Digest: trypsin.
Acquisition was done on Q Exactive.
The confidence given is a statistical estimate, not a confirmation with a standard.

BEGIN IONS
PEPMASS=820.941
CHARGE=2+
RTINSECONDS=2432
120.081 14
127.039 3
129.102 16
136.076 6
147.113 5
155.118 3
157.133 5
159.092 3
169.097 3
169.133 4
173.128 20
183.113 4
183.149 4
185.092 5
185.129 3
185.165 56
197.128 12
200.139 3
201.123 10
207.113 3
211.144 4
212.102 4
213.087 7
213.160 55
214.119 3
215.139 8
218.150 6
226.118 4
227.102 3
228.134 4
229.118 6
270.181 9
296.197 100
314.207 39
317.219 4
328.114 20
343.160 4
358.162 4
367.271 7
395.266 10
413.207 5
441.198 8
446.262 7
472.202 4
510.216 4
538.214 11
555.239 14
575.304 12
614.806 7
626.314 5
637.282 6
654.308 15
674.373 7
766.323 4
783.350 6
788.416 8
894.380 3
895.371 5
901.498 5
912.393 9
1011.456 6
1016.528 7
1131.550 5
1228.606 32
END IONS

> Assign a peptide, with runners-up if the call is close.
VITVPDDLNVEEVAK
Est. probability: 99%

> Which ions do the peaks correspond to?
y1-H2O at 129.102 | y1 at 147.113 | VP-CO internal at 169.133 | PD-CO internal at 185.092 | a2 at 185.165 | VP internal at 197.128 | y2-H2O at 200.139 | y2-NH3 at 201.123 | PD internal at 213.087 | b2 at 213.160 | NV internal at 214.119 | IT internal at 215.139 | y2 at 218.150 | LN internal at 228.134 | DL internal at 229.118 | b3-H2O at 296.197 | b3 at 314.207 | y3 at 317.219 | PDD internal at 328.114 | DLN internal at 343.160 | VEE internal at 358.162 | b4-H2O at 395.266 | PDDL internal at 441.198 | y4 at 446.262 | NVEE internal at 472.202 | PDDLN internal at 555.239 | y5 at 575.304 | y11++ at 614.806 | PDDLNV internal at 654.308 | y6 at 674.373 | y7 at 788.416 | y8 at 901.498 | y9 at 1016.528 | y10 at 1131.550 | y11 at 1228.606

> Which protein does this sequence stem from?
NmrA-like domain-containing protein (AA0117_g10976, A0A4Q4N388, Alternaria alternata), residues 47 to 61; the same sequence is also encoded elsewhere (other genes: 1).

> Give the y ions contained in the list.
y1, y2, y3, y4, y5, y6, y7, y8, y9, y10 and y11.